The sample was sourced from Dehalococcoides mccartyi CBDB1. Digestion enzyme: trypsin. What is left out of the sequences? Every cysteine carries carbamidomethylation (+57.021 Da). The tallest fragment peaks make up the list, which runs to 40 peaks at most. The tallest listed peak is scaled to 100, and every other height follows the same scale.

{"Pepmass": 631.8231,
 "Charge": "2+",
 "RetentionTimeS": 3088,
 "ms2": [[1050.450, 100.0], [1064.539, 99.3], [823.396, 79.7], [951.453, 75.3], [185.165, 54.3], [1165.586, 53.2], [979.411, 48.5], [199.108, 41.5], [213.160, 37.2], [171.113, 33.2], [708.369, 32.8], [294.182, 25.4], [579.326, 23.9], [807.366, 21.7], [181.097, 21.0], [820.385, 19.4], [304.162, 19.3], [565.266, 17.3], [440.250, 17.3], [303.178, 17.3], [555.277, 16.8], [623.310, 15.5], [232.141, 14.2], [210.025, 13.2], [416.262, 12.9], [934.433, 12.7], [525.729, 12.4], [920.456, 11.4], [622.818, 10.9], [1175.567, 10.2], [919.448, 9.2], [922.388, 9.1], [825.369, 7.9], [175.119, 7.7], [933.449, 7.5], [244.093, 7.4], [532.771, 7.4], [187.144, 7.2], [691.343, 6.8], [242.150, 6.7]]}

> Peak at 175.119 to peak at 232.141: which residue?
Here the gap is 57.022, a match for glycine (G) with its residue mass of 57.021.

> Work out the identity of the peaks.
175.119: y1 +R
232.141: y2 +G
303.178: y3 +A
416.262: y4 +L
579.326: y5 +Y
708.369: y6 +E
823.396: y7 +D
951.453: y8 +Q
1064.539: y9 +L
532.771: y9 2+
1165.586: y10 +T
199.108: b2 +PT
440.250: b4 +LQ
555.277: b5 +D
691.343: y6-NH3
933.449: y8-H2O
934.433: y8-NH3
181.097: b2-H2O
294.182: b3-H2O
171.113: a2
622.818: prec-H2O 2+
623.310: prec-NH3 2+
242.150: internal-LQ
244.093: internal-QD

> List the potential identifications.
{"PTLQDEYLAGR": "near certain, 99%"}

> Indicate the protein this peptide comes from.
Uncharacterized protein (cbdbA868, A0A916NV07), residues 2 to 12.

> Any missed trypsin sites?
There are none.

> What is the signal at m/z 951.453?
That peak, m/z 951.453, is y8: the last 8 residues (QDEYLAGR), charge 1+.

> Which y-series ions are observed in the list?
y1, y2, y3, y4, y5, y6, y7, y8, y9 and y10.